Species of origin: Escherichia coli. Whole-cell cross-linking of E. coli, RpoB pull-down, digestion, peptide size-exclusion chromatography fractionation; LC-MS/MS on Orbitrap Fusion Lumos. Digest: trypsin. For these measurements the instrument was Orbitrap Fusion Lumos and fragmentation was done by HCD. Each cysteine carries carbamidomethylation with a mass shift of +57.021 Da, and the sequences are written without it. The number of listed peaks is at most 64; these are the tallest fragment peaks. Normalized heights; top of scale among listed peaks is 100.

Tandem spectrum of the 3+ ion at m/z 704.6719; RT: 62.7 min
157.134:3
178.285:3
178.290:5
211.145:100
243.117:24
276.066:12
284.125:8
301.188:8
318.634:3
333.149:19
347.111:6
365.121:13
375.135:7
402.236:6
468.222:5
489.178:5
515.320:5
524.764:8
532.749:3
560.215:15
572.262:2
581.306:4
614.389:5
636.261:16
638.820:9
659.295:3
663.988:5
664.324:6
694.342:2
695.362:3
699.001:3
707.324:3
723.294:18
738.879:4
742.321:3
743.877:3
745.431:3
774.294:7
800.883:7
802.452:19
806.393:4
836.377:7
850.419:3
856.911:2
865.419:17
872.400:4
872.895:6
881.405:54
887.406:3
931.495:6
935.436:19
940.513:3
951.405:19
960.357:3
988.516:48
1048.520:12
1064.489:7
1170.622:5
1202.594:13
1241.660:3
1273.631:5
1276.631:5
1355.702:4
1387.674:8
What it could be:
1. NHLNGNGVEIIDISPM(ox)GCR: high
Chemical formula: C86H142N28O30S2 | Monoisotopic mass: 2110.9888 Da | Matched intensity: 27% | Bonds covered: 8 of 18 | Source protein: S-ribosylhomocysteine lyase (luxS, Q8X902) | Protein's organism: Escherichia coli | Residues the ladder does not order: N1-G7, P15-R19
Assigned peaks: 636.26 y5 | 318.63 y5++ | 723.29 y6 +S | 836.38 y7 +I | 951.41 y8 +D | 1064.49 y9 +I | 532.75 y9++ | 707.32 b7 | 806.39 b8 +V | 935.44 b9 +E | 468.22 b9++ | 1048.52 b10 +I | 524.76 b10++ | 581.31 b11++ +I | 1276.63 b12 +D | 638.82 b12++ | 695.36 b13++ +I | 738.88 b14++ +S | 572.26 y5-CH4SO | 659.30 y6-CH4SO | 887.41 y8-CH4SO | 1387.67 y12-H2O | 694.34 y12-H2O++ | 699.00 precursor-NH3+++